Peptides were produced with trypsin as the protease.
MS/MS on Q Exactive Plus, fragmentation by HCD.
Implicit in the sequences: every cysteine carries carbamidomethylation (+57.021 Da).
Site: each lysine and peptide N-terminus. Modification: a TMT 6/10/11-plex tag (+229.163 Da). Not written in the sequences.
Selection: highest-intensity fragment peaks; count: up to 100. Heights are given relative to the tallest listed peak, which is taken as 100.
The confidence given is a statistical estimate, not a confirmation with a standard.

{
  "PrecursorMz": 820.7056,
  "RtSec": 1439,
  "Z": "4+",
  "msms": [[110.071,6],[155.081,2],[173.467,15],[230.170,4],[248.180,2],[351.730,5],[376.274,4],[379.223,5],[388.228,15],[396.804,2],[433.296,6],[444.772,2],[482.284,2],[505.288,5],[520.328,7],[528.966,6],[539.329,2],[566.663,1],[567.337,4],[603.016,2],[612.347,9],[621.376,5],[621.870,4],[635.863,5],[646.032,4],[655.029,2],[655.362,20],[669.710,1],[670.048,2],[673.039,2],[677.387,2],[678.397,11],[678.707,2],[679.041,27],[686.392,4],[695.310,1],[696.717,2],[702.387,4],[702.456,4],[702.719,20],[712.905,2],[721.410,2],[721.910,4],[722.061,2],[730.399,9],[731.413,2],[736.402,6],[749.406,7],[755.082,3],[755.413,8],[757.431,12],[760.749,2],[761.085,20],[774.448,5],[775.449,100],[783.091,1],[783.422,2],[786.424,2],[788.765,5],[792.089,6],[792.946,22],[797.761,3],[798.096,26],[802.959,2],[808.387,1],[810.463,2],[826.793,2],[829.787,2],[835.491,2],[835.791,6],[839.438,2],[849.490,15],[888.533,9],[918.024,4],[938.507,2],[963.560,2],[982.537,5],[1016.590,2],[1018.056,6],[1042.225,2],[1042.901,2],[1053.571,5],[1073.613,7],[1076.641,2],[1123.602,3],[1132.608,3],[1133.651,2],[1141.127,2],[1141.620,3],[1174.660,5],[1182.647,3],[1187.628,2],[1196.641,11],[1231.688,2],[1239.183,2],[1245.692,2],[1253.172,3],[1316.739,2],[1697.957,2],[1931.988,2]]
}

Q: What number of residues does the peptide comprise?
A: 27 residues in total.

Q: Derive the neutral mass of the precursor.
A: By the relation M = (m/z − 1.00728) × 4, M is 3278.793 Da.

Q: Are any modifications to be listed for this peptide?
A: No reportable modification.

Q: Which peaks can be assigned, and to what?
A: {"y(1)": 376.274, "y(2)": 433.296, "y(3)": 520.328, "y(4)": 621.376, "y(5)": 678.397, "y(6)": 775.449, "y(6)++": 388.228, "y(7)": 888.533, "y(7)++": 444.772, "y(8)": 1016.590, "y(9)": 1073.613, "y(10)": 1174.660, "y(11)": 1245.692, "y(12)": 1316.739, "b(2)": 702.456, "b(2)++": 351.730, "b(5)": 963.560, "b(5)++": 482.284, "b(6)": 1076.641, "b(7)++": 567.337, "b(8)++": 635.863, "b(9)++": 686.392, "b(10)++": 721.910, "b(11)++": 757.431, "b(11)+++": 505.288, "b(12)++": 792.946, "b(12)+++": 528.966, "b(13)": 1697.957, "b(13)++": 849.490, "b(13)+++": 566.663, "b(14)++": 918.024, "b(14)+++": 612.347, "b(15)++": 982.537, "b(15)+++": 655.362, "b(16)++": 1018.056, "b(16)+++": 679.041, "b(17)++": 1053.571, "b(17)+++": 702.719, "b(18)+++": 736.402, "b(19)++": 1132.608, "b(19)+++": 755.413, "b(20)++": 1196.641, "b(20)+++": 798.096, "b(21)++": 1253.172, "b(21)+++": 835.791, "y(6)-H2O++": 379.223, "b(9)-H2O++": 677.387, "b(10)-H2O++": 712.905, "b(19)-H2O++": 1123.602, "b(20)-H2O++": 1187.628, "PG internal": 155.081, "Imm-H": 110.071, "intact tag": 230.170}

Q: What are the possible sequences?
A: KDGGFIGHTAAAIHEAATGQLPGTSGK (99%)

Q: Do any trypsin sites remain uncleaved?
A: 1, on the C-terminal side of K1.

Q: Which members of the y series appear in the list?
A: y1, y2, y3, y4, y5, y6, y7, y8, y9, y10, y11 and y12.